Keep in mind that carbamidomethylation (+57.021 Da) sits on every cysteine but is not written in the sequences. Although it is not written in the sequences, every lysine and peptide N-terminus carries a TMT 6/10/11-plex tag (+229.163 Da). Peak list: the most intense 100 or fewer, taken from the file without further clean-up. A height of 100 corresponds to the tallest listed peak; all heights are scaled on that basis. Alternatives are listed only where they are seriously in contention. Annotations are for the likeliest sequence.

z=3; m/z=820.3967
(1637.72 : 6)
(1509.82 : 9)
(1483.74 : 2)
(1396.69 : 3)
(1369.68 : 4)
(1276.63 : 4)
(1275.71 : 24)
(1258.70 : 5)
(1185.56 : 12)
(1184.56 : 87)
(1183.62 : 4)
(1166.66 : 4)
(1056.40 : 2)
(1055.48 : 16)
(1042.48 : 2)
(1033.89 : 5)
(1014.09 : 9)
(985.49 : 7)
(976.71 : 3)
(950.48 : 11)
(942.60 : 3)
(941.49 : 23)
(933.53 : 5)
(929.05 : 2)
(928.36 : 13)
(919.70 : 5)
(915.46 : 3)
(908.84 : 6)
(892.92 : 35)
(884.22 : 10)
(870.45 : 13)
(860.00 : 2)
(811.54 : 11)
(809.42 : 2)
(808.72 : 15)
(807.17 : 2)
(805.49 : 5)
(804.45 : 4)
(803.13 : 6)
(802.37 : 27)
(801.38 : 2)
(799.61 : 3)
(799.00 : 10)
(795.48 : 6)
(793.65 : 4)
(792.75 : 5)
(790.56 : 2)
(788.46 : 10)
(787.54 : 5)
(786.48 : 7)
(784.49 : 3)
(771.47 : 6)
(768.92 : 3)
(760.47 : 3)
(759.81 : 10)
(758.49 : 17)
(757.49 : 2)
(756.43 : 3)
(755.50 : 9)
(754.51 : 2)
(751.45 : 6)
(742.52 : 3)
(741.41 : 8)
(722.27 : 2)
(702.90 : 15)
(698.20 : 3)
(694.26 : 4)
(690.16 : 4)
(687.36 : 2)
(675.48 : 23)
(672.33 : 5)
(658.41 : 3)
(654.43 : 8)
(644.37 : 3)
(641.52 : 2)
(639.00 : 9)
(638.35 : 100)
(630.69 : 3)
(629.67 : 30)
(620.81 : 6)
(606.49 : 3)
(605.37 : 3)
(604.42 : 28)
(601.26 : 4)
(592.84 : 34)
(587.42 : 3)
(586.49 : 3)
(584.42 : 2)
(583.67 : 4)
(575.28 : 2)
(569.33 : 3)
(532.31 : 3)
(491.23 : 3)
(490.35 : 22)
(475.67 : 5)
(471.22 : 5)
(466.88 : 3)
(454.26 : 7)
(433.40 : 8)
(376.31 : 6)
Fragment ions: 433.40 -> y2, 490.35 -> y3, 604.42 -> y4, 675.48 -> y5, 950.48 -> y7, 1275.71 -> y10, 638.35 -> y10²⁺, 702.90 -> y11²⁺, 759.81 -> y12²⁺, 795.48 -> y13²⁺, 860.00 -> y14²⁺, 654.43 -> b4, 741.41 -> b5, 870.45 -> b6, 941.49 -> b7, 1055.48 -> b8, 1184.56 -> b9, 592.84 -> b9²⁺, 1396.69 -> b11, 1509.82 -> b12, 755.50 -> b12²⁺, 1637.72 -> b13, 892.92 -> b14²⁺, 928.36 -> b15²⁺, 1014.09 -> b17²⁺, 1042.48 -> b18²⁺, 587.42 -> y4-NH3, 658.41 -> y5-NH3, 804.45 -> y6-H2O, 805.49 -> y6-NH3, 933.53 -> y7-NH3, 1258.70 -> y10-NH3, 884.22 -> b14-H2O²⁺, 605.37 -> y4 iso1, 742.52 -> b5 iso1, 942.60 -> b7 iso1, 1056.40 -> b8 iso1, 1185.56 -> b9 iso1, 1276.63 -> y10 iso1
Match: SSSYSEANEPDLQM(+15.99)ANGGK
Chance of being right: 0.99
PTMs: oxidation on M14; Elemental formula: C96[13C]8H165N25[15N]2O39S; Intensity explained: 64%; Bond coverage: 14 of 18; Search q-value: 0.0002; Organism: Homo sapiens; Precursor neutral mass: 2458.168 Da; Order not shown by the fragments: S1-Y4, P10-D11

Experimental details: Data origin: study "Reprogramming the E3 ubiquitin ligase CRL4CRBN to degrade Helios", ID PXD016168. Biological source: Homo sapiens. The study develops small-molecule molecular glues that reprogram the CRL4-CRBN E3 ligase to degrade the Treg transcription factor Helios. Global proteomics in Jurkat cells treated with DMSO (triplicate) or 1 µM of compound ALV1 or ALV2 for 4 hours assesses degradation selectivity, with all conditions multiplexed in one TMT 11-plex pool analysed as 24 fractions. Experimental condition: run type: fraction series; strain: Jurkat; material: cells; health: T-cell acute lymphoblastic leukemia cell line; time: 4 hours; tmt channels: vehicle (DMSO) x3, ALV1 1 µM, ALV2 1 µM; fraction: 22. Cleavage enzyme: trypsin. The mass spectrometer used was Orbitrap Fusion Lumos, with CID as the fragmentation method. MS2 resolution: low (0.5 m/z tolerance).